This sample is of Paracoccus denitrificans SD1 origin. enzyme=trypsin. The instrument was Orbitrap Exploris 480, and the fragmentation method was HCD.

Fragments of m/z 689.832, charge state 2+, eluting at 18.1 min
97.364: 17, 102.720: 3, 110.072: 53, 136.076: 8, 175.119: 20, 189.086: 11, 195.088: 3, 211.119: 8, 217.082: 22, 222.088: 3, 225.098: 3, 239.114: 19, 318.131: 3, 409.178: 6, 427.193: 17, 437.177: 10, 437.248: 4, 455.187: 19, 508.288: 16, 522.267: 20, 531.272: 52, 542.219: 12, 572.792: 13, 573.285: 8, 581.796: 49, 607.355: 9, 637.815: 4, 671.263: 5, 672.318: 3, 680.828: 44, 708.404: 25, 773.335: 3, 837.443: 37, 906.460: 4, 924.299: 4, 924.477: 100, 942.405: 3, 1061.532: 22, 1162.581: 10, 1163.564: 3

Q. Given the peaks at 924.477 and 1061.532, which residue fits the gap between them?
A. Taking the difference yields 137.055, in agreement with histidine (H), residue mass 137.059.

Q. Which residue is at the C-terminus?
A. Arginine (R).

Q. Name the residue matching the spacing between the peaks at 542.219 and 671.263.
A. Observed difference: 129.044. Matching residue: glutamate (E). Residue mass: 129.043.

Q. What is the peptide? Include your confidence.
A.
1. SETHSETVAYVR - 99%

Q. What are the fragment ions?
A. y1 at 175.119, y3 at 437.248, y4 at 508.288, y5 at 607.355, y6 at 708.404, y7 at 837.443, y8 at 924.477, y9 at 1061.532, y9²⁺ at 531.272, y10 at 1162.581, y10²⁺ at 581.796, b2 at 217.082, b3 at 318.131, b4 at 455.187, b5 at 542.219, b6 at 671.263, b9 at 942.405, y8-H2O at 906.460, y9-H2O²⁺ at 522.267, y10-H2O²⁺ at 572.792, y10-NH3²⁺ at 573.285, b4-H2O at 437.177, b8-H2O²⁺ at 427.193, a2 at 189.086, precursor-H2O²⁺ at 680.828, int(TH-CO) at 211.119, int(HS) at 225.098, int(TH) at 239.114, immonium H at 110.072, immonium Y at 136.076

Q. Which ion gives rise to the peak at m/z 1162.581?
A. m/z 1162.581, ion y10, the last 10 residues (THSETVAYVR), charge 1+.

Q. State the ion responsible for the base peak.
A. The signal at m/z 924.477 corresponds to y8, namely the last 8 residues (SETVAYVR), charge 1+.

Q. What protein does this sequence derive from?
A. L-glutamate ABC transporter membrane protein / L-asparagine ABC transporter membrane protein / L-glutamine ABC transporter membrane protein / L-aspartate ABC transporter membrane protein (Pden_0795, A1B063), residues 2 to 13.